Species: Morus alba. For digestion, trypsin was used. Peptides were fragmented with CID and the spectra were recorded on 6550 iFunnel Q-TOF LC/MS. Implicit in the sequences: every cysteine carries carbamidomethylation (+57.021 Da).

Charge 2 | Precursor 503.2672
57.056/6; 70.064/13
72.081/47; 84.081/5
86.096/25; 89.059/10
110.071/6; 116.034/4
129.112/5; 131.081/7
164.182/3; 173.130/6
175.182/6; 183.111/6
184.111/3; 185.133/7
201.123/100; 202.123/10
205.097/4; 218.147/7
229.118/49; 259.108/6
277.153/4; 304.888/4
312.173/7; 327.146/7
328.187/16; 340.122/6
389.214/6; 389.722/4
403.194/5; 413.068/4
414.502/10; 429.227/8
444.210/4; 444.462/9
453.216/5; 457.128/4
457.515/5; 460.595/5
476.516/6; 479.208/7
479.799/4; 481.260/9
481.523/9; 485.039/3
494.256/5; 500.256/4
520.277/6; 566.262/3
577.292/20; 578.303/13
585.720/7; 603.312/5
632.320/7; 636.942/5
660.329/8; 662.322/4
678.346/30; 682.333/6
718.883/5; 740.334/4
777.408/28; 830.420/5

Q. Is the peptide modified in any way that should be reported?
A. No, nothing to report.

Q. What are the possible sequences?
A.
- DIVTGPFEK, 0.95

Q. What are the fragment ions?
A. imm P (70.064), imm V (72.081), imm K-NH3 (84.081), imm L/I (86.096), a(2) (201.123), b(2) (229.118), b(3) (328.187), y(7)++ (389.214), int TGPF (403.194), b(4) (429.227), p-H2O++ (494.256), y(4) (520.277), y(5) (577.292), y(6)-H2O (660.329), y(6) (678.346), y(7) (777.408)